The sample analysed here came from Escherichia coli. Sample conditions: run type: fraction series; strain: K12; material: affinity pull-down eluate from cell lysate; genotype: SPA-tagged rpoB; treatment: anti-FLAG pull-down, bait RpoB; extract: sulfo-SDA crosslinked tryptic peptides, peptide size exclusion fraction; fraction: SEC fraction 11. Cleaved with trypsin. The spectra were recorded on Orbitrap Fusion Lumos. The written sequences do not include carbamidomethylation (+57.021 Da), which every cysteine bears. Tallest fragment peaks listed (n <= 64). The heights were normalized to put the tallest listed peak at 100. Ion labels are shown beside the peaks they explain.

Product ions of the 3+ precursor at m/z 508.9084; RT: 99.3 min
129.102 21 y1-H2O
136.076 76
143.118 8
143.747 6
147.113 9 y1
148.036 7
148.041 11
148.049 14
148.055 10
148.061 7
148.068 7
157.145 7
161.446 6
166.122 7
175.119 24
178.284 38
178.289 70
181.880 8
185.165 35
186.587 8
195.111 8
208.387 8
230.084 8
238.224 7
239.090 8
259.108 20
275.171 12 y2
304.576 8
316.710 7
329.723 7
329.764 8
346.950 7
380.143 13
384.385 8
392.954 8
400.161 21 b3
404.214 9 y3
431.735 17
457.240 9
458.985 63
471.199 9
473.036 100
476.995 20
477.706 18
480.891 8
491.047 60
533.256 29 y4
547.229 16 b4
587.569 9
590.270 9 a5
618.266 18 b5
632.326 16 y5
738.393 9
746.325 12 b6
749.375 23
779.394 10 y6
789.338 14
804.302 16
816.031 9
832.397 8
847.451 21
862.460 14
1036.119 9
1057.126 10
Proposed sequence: FHDFAQFVEEQK, probability 90%
Modified residues: none
Elemental formula: C71H97N17O21
Monoisotopic mass: 1523.7045 Da
From protein: RNA polymerase-associated protein RapA (rapA, P60241)
Observed mass: 1523.703 Da